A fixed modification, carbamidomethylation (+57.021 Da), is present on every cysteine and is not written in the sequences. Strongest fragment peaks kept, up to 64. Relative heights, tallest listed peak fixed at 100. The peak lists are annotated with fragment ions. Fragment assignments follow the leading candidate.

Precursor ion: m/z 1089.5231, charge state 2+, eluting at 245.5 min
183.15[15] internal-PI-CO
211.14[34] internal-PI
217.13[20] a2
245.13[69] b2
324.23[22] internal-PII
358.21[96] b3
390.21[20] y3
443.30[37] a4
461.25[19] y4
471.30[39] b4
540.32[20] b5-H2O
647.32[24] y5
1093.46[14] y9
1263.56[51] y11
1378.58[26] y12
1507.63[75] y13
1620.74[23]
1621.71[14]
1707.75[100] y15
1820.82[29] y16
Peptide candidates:
  FPIISIEDGLDESDWAGWK (confidence 0.99)
Modified residues: none
Elemental formula: C101H144N22O32
Theoretical neutral mass: 2177.0317 Da
Explained intensity: 95%
Bond coverage: 10 of 18
Organism: Pseudomonas putida
Precursor neutral mass: 2177.032 Da
Residues the ladder does not order: F1-P2, S5-I6, G9-L10, D11-D14, G17-K19

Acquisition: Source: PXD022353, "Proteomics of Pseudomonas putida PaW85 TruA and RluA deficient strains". Origin (species): Pseudomonas putida KT2440. Recorded for this sample: strain: PaW85 (KT2440 isogenic); material: whole cells; genotype: truA deletion; medium: M9 glucose + casamino acids; time: mid-log phase. Digest: trypsin. Data were collected on LTQ Orbitrap XL.